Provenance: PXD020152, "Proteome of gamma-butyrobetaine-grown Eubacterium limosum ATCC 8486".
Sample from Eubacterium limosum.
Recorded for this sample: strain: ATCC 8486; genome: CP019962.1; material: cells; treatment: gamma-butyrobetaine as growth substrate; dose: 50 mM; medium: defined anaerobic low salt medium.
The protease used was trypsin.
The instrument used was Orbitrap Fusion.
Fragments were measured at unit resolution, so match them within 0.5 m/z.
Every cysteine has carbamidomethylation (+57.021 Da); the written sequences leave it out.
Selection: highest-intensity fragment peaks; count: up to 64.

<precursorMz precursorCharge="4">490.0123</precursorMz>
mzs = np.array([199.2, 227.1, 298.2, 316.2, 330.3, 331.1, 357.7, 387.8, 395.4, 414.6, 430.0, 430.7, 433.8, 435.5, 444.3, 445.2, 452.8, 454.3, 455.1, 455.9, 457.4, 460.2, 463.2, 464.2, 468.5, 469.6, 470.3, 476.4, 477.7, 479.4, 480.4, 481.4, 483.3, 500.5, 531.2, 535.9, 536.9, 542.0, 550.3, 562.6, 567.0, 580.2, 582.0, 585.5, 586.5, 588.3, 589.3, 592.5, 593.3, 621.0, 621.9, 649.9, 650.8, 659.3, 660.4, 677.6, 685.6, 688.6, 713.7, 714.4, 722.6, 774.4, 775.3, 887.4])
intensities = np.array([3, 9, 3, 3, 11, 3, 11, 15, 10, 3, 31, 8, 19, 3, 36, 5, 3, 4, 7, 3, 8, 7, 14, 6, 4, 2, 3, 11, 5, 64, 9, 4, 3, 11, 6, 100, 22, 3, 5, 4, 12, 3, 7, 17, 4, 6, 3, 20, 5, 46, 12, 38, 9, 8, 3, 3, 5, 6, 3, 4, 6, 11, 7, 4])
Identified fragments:
- b7++, 330.3
- y10+++, 357.7
- b8++, 387.8
- y11+++, 395.4
- y8++, 430.0
- y12+++, 433.8
- b9++, 444.3
- b4, 460.2
- y14+++, 476.4
- y9++, 479.4
- b5, 531.2
- y10++, 535.9
- b11++, 550.3
- y17+++, 567.0
- b6, 588.3
- y11++, 592.5
- y12++, 649.9
- b7, 659.3
- b7 isotope, 660.4
- y13++, 685.6
- b8, 774.4
- b8 isotope, 775.3
- b9, 887.4
ID: KMAEAGADILVAHMGLTTK
Reliability: confident, 99%
Mods: none
Molecular formula: C84H145N23O26S2
Monoisotopic mass: 1956.0173 Da
Intensity explained: 61%
Cleavages seen: 9 of 18
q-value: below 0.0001
From protein: Phosphoenolpyruvate hydrolase family protein (B2M23_05605, A0AAC9QSX3)
Organism: Eubacterium limosum
Order taken from the database: K1-M2, A3-E4, A12-K19